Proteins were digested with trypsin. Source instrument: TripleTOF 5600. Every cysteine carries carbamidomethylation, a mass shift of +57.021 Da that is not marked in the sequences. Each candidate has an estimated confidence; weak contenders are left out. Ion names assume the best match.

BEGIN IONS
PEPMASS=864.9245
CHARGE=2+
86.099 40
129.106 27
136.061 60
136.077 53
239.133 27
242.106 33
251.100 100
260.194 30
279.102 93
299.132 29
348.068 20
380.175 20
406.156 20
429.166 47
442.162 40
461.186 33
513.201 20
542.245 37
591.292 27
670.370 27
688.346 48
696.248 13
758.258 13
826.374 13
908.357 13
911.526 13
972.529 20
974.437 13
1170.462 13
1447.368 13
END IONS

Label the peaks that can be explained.
  86.099 immonium L/I
  136.077 immonium Y
  251.100 a2+
  260.194 y2+
  279.102 b2+
  442.162 b3+
  513.201 b4+
  542.245 int PTDDL
  591.292 y5+
  688.346 y6+
  972.529 y9+

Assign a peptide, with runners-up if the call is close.
DYYAIMGVKPTDDLK (0.99)

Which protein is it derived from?
Curved DNA-binding protein (cbpA, Q7AFV7), residues 5 to 19.

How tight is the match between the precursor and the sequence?
With a calculated m/z of 864.9293, the error comes to -5.5 ppm.